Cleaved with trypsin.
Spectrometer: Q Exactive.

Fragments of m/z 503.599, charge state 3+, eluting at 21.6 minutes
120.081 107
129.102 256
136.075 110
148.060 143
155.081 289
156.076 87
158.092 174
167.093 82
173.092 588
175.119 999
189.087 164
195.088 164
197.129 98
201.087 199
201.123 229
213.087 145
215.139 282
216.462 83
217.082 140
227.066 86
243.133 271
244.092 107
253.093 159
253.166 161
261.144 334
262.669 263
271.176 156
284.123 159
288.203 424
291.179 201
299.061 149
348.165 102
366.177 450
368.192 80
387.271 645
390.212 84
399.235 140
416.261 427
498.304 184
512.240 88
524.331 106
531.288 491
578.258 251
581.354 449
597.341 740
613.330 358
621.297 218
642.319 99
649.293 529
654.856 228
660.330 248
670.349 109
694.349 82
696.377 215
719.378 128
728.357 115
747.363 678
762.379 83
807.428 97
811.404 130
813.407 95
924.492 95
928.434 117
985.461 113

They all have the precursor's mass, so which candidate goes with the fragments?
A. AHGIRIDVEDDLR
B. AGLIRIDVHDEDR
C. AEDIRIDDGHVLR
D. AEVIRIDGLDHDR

C, that is, AEDIRIDDGHVLR.

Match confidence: secure, 99%
What each peak is: y1-NH3 158.092 | GH-CO internal 167.093 | a2 173.092 | y1 175.119 | GH internal 195.088 | b2 201.087 | y4 2+ 262.669 | y2-NH3 271.176 | y2 288.203 | y5 2+ 291.179 | y3 387.271 | DIRI internal 498.304 | y4 524.331 | y5 581.354 | y10 2+ 597.341 | y11 2+ 654.856 | y6 696.377 | y12 2+ 719.378 | y7 811.404 | b7 813.407 | y8 924.492 | b8 928.434 | b9 985.461